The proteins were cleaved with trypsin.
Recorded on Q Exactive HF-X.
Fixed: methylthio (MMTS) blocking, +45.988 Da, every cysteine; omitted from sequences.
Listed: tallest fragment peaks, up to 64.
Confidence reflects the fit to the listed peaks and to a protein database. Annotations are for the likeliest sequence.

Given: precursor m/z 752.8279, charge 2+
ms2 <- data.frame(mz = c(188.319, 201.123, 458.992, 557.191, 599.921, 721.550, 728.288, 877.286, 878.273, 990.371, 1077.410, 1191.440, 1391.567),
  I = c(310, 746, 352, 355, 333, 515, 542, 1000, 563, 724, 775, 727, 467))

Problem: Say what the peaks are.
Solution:
y6 728.288
y7 877.286
y8 990.371
y9 1077.410
y10 1191.440
y12 1391.567
b2 201.123

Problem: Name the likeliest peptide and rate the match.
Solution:
- ISLNSLCYGDMDK - 99%

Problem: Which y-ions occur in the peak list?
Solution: y6, y7, y8, y9, y10 and y12.

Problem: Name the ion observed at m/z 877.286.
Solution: Ion: y7. m/z: 877.286. Corresponds to the last 7 residues (CYGDMDK), charge 1+.